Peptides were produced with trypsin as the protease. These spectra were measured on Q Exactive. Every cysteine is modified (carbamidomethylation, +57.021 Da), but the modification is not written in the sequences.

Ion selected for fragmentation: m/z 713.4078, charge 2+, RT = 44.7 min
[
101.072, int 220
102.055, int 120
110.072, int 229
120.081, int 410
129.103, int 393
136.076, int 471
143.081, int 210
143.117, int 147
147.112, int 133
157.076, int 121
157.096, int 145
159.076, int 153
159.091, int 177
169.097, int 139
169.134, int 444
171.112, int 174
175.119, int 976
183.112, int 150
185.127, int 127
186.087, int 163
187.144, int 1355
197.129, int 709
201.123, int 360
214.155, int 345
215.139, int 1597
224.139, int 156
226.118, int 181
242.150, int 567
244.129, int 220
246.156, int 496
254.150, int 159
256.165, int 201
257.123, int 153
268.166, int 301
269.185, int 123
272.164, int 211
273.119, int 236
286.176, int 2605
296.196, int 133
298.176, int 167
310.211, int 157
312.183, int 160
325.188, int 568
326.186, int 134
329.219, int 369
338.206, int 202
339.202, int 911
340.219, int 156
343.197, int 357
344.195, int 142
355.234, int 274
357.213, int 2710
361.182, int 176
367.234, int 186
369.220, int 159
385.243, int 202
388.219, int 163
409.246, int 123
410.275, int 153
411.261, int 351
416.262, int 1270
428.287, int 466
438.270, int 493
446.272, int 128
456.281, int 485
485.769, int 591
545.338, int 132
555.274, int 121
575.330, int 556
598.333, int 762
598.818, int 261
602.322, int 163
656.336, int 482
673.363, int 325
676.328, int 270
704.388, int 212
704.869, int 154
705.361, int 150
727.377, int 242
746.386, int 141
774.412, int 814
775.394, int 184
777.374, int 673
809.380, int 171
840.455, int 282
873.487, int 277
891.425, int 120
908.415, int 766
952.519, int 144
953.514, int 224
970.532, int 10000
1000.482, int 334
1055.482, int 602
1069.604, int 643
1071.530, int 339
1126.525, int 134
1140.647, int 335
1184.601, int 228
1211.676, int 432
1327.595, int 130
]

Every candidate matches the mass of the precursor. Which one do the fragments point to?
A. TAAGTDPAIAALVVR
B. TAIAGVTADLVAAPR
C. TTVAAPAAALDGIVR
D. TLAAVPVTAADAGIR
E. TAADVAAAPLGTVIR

The answer is D. b and y ion matches: 2 for A, 5 for B, 1 for C, 15 for D and 3 for E.

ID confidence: 0.99
Fragment assignments: 143.081 -> internal AA, 143.117 -> internal AV-CO, 171.112 -> internal AV, 175.119 -> y1, 183.112 -> internal VT-H2O, 185.127 -> internal LA, 187.144 -> a2, 197.129 -> b2-H2O, 201.123 -> internal VT, 215.139 -> b2, 226.118 -> internal TAA-H2O, 242.150 -> internal AAV, 244.129 -> internal TAA, 256.165 -> internal LAA, 268.166 -> b3-H2O, 286.176 -> b3, 296.196 -> internal VPV, 298.176 -> internal PVT, 329.219 -> a4, 339.202 -> b4-H2O, 343.197 -> internal VTAA, 355.234 -> internal LAAV, 357.213 -> b4, 367.234 -> internal AVPV, 416.262 -> y4, 428.287 -> a5, 438.270 -> b5-H2O, 456.281 -> b5, 485.769 -> y10^2, 555.274 -> internal PVTAAD, 602.322 -> y6, 656.336 -> y7-NH3, 673.363 -> y7, 774.412 -> y8, 873.487 -> y9, 952.519 -> y10-H2O, 953.514 -> y10-NH3, 970.532 -> y10, 1069.604 -> y11, 1140.647 -> y12, 1211.676 -> y13